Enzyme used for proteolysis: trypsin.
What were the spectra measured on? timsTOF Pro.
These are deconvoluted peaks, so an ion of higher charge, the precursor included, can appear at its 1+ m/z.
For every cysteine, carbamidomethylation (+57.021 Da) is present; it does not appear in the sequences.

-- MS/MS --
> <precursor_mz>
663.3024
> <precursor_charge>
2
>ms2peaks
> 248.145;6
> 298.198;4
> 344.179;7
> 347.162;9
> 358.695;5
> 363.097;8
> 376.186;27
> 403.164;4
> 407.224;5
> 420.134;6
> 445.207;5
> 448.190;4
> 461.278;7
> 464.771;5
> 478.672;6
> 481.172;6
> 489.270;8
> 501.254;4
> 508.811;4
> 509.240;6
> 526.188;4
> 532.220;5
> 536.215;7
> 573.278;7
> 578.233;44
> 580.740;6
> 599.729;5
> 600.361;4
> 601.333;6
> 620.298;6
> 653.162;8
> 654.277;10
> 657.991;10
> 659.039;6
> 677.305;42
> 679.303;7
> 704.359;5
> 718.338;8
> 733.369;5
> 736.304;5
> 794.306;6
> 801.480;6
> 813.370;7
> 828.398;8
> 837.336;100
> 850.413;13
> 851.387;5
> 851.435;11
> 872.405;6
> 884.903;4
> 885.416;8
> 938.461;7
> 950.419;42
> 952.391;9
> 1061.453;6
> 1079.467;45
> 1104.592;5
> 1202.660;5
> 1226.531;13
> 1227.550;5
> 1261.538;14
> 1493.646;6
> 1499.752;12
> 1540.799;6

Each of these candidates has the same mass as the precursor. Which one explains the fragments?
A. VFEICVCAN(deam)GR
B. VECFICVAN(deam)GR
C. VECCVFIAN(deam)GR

Choice A, VFEICVCAN(deam)GR. Per candidate, the matched b and y ions number 9 for A, 4 for B and 2 for C.

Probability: 0.90
Ion assignments: 347.162 = y3, 376.186 = b3, 403.164 = EIC internal, 420.134 = CVC internal, 461.278 = a4, 489.270 = b4, 578.233 = y5, 677.305 = y6, 837.336 = y7, 950.419 = y8, 1061.453 = y9-H2O, 1079.467 = y9, 1226.531 = y10